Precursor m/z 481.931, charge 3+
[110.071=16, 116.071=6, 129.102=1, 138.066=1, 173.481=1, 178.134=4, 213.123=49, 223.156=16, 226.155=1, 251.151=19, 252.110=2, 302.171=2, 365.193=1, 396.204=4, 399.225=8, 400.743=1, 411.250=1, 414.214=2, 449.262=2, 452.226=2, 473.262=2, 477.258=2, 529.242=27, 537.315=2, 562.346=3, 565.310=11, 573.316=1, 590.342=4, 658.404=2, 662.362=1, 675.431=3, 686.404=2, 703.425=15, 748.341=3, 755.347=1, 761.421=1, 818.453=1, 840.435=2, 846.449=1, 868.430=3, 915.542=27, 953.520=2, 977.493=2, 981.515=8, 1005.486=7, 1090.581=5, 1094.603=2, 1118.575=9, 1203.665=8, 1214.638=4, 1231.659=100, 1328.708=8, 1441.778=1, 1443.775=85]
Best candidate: HLYDPKNHILPP, probability 0.99
PTMs: none
Intensity explained: 85%
Bond coverage: 8 of 11
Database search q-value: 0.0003
Protein: Calponin-2 (CNN2, Q99439)
Protein positions: 189-200
Organism: Homo sapiens
Measured neutral mass: 1442.771 Da
Order not shown by the fragments: H1-L2, P5-N7
Annotation:
- 110.071: immonium H
- 116.071: y1
- 213.123: y2
- 223.156: a2
- 226.155: int PK
- 251.151: b2
- 252.110: int NH
- 365.193: int NHI
- 396.204: b3-H2O
- 414.214: b3
- 477.258: int PKNH
- 529.242: b4
- 590.342: int PKNHI
- 703.425: int PKNHIL
- 840.435: a7
- 868.430: b7
- 915.542: y8
- 977.493: a8
- 1005.486: b8
- 1090.581: a9
- 1118.575: b9
- 1203.665: a10
- 1214.638: b10-NH3
- 1231.659: b10
- 1328.708: b11
- 1443.775: p

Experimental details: The material is from Homo sapiens. Experimental condition: run type: fraction series; strain: SK-N-MC expressing HLA-A*02:01; material: cells; health: Ewing sarcoma; treatment: untreated; extract: HLA class I peptides (bb7.2 immunoprecipitation); fraction: 10. Undigested sample; no protease applied. Instrument = Orbitrap Fusion.